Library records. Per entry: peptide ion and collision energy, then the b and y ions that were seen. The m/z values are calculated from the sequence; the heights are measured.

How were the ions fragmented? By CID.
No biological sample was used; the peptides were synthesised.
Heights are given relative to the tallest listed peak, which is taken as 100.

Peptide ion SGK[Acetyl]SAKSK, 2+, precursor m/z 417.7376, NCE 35
145.061 (8) [b2]
147.113 (9) [y1]
217.142 (4) [y4++]
234.145 (19) [y2]
260.658 (1) [y5++]
301.169 (4) [b6++]
315.166 (65) [b3]
344.685 (10) [b7++]
345.711 (42) [y6++]
362.240 (11) [y3]
374.222 (58) [y7++]
402.198 (22) [b4]
433.277 (24) [y4]
473.235 (21) [b5]
520.309 (100) [y5]
601.330 (4) [b6]
688.362 (27) [b7]
690.414 (10) [y6]
747.436 (7) [y7]

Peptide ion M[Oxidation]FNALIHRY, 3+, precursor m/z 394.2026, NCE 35
182.081 (25) [y1]
238.124 (17) [y3++]
295.111 (100) [b2]
338.182 (17) [y2]
351.208 (17) [y5++]
386.727 (17) [y6++]
443.748 (100) [y7++]
475.241 (42) [y3]
480.191 (8) [b4]
500.263 (17) [b8++]
517.283 (50) [y8++]
588.325 (17) [y4]
593.275 (8) [b5]

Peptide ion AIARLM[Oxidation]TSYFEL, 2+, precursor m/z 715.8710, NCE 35
261.145 (3) [y2]
387.221 (3) [b7++]
408.213 (8) [y3]
412.267 (4) [b4]
512.268 (5) [b9++]
525.351 (4) [b5]
571.276 (7) [y4]
585.802 (16) [b10++]
588.292 (2) [y9++]
623.810 (4) [y10++]
650.324 (100) [b11++]
658.308 (10) [y5]
672.386 (17) [b6]
680.352 (6) [y11++]
759.356 (8) [y6]
773.434 (11) [b7]
860.466 (14) [b8]
906.391 (5) [y7]
1019.475 (2) [y8]
1023.529 (30) [b9]
1170.598 (27) [b10]
1175.577 (1) [y9]
1246.614 (2) [y10]
1299.640 (2) [b11]

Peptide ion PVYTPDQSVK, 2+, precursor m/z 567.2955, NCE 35
197.128 (18) [b2]
246.181 (1) [y2]
333.213 (2) [y3]
337.179 (2) [y6++]
360.192 (14) [b3]
461.239 (18) [b4]
469.235 (6) [y8++]
518.769 (58) [y9++]
558.292 (91) [b5]
673.352 (40) [y6]
774.399 (34) [y7]
888.410 (5) [b8]
937.463 (100) [y8]
1036.531 (6) [y9]

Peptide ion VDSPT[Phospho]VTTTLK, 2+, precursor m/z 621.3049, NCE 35
215.103 (7) [b2]
260.197 (7) [y2]
282.174 (1) [y5++]
302.135 (8) [b3]
361.245 (11) [y3]
399.187 (7) [b4]
422.215 (12) [y7++]
462.292 (17) [y4]
470.741 (39) [y8++]
514.257 (73) [y9++]
563.340 (100) [y5]
571.771 (64) [y10++]
580.201 (10) [b5]
662.408 (7) [y6]
679.270 (8) [b6]
780.318 (3) [b7]
843.422 (11) [y7]
940.475 (21) [y8]
982.413 (5) [b9]
1027.507 (18) [y9]
1095.497 (6) [b10]
1142.534 (2) [y10]

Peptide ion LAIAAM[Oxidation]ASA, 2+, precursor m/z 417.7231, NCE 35
177.087 (10) [y2]
185.128 (17) [b2]
248.124 (19) [y3]
298.213 (12) [b3]
369.250 (20) [b4]
395.159 (100) [y4]
440.287 (37) [b5]
466.197 (17) [y5]
537.234 (22) [y6]
587.322 (41) [b6]
650.318 (12) [y7]
658.359 (19) [b7]
721.355 (10) [y8]
745.391 (36) [b8]

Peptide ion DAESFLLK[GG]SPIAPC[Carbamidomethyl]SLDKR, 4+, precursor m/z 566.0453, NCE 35
187.071 (6) [b2]
303.214 (8) [y2]
316.114 (4) [b3]
386.210 (28) [y10+++]
403.146 (2) [b4]
415.220 (20) [y11+++]
438.224 (6) [y7++]
473.742 (8) [y8++]
495.933 (51) [y12+++]
509.764 (16) [b8++]
530.284 (15) [y9++]
531.325 (3) [y4]
533.628 (25) [y13+++]
550.214 (6) [b5]
553.280 (17) [b9++]
571.322 (2) [y14+++]
578.811 (100) [y10++]
601.806 (2) [b10++]
618.357 (2) [y5]
620.345 (14) [y15+++]
622.327 (75) [y11++]
649.356 (43) [y16+++]
658.348 (1) [b11++]
663.298 (10) [b6]
692.370 (87) [y17+++]
696.354 (1) [b18+++]
716.049 (3) [y18+++]
742.393 (1) [b13++]
743.396 (7) [y12++]
776.383 (12) [b7]
778.388 (2) [y6]
799.938 (2) [y13++]
822.409 (1) [b14++]
856.480 (1) [y14++]
875.440 (3) [y7]
1018.520 (4) [b8]
1105.552 (3) [b9]

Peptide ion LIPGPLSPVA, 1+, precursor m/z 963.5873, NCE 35
583.345 (2) [y6]
678.419 (9) [b7]
737.419 (100) [y8]
874.540 (8) [b9]

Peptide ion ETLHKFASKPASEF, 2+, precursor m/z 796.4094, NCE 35
382.161 (6) [y3]
414.224 (3) [b7++]
418.711 (3) [y8++]
453.198 (9) [y4]
481.241 (30) [b4]
550.251 (100) [y5]
556.293 (3) [y10++]
605.833 (21) [b11++]
609.336 (36) [b5]
624.822 (12) [y11++]
649.349 (21) [b12++]
678.346 (30) [y6]
681.364 (30) [y12++]
713.870 (61) [b13++]
731.888 (18) [y13++]
756.404 (36) [b6]
765.378 (64) [y7]
827.441 (18) [b7]
836.415 (36) [y8]
914.473 (18) [b8]
983.483 (91) [y9]
1042.568 (70) [b9]
1111.578 (45) [y10]
1139.621 (3) [b10]
1210.658 (6) [b11]
1248.637 (3) [y11]

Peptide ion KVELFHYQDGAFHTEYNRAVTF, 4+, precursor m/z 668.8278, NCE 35
267.134 (11) [y2]
377.716 (8) [b6++]
459.248 (7) [b7++]
485.905 (2) [y12+++]
523.277 (6) [b8++]
524.925 (13) [b13+++]
550.772 (2) [y9++]
558.607 (12) [b14+++]
580.790 (7) [b9++]
585.941 (2) [y15+++]
593.341 (6) [y5]
601.621 (17) [b15+++]
617.366 (7) [b5]
619.302 (14) [y10++]
640.295 (10) [y16+++]
644.820 (5) [b11++]
655.976 (12) [b16+++]
685.982 (8) [y17+++]
692.836 (1) [y11++]
693.990 (2) [b17+++]
707.383 (6) [y6]
718.354 (7) [b12++]
728.354 (2) [y12++]
735.005 (11) [y18+++]
746.024 (5) [b18+++]
754.425 (17) [b6]
756.865 (16) [y13++]
769.703 (16) [b19+++]
772.699 (17) [y19+++]
786.883 (16) [b13++]
802.726 (57) [b20+++]
814.379 (18) [y14++]
815.713 (47) [y20+++]
836.408 (37) [b21+++]
837.407 (11) [b14++]
848.736 (100) [y21+++]
870.447 (28) [y7]
878.408 (11) [y15++]
917.488 (2) [b7]
959.940 (20) [y16++]
999.489 (11) [y8]
1028.469 (5) [y17++]
1100.537 (13) [y9]
1102.003 (10) [y18++]
1160.573 (2) [b9]

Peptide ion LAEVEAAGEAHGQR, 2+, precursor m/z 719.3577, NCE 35
303.178 (3) [y2]
314.171 (11) [b3]
360.199 (27) [y3]
413.239 (9) [b4]
448.720 (5) [y9++]
497.258 (38) [y4]
513.242 (6) [y10++]
542.282 (7) [b5]
562.776 (28) [y11++]
568.295 (45) [y5]
613.319 (13) [b6]
627.297 (27) [y12++]
632.302 (1) [b13++]
662.816 (12) [y13++]
684.356 (18) [b7]
697.338 (22) [y6]
741.378 (5) [b8]
754.359 (100) [y7]
825.396 (70) [y8]
870.420 (10) [b9]
896.433 (67) [y9]
941.457 (10) [b10]
1025.476 (56) [y10]
1078.516 (27) [b11]
1124.544 (13) [y11]
1135.538 (5) [b12]
1253.587 (3) [y12]
1263.596 (9) [b13]